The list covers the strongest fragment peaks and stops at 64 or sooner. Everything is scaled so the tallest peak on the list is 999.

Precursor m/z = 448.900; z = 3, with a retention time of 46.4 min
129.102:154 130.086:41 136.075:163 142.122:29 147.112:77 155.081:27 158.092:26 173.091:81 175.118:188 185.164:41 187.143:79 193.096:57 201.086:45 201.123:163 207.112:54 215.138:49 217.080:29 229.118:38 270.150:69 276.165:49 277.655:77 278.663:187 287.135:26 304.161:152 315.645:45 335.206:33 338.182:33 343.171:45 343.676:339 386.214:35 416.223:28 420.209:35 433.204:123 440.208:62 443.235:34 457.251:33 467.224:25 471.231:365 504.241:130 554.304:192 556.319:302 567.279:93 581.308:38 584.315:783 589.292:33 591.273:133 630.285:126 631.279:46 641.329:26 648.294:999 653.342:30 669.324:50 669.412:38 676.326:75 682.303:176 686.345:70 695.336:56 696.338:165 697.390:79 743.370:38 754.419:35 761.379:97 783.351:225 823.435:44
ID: ARDQLIGSAEER - secure, 99%
Mods: none; Matched intensity: 53%; Bond coverage: 9 of 11; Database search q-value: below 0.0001; Source protein: Ferredoxin (ABID13_005700, A0A3E2VB68); Position in protein: 453-464; Taxon: Enterocloster citroniae; Order taken from the database: A1-D3
Peak identities: [(648.294, "y6"), (584.315, "b5"), (471.231, "b4"), (556.319, "a5"), (175.118, "y1"), (304.161, "y2"), (591.273, "y5"), (504.241, "y4"), (630.285, "y6-H2O"), (433.204, "y3"), (761.379, "y7"), (173.091, "int. AE-CO"), (201.086, "int. AE"), (343.171, "b3"), (315.645, "y6-H2O++"), (823.435, "b8-H2O"), (743.370, "y7-H2O"), (754.419, "b7"), (443.235, "a4"), (287.135, "y2-NH3"), (158.092, "y1-NH3")]

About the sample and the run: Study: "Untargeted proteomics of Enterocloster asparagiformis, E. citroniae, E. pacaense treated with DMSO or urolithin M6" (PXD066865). The sample: material: cell lysate; treatment: vehicle (DMSO); time: 4 h. The protease here was trypsin. Measured on Orbitrap Fusion.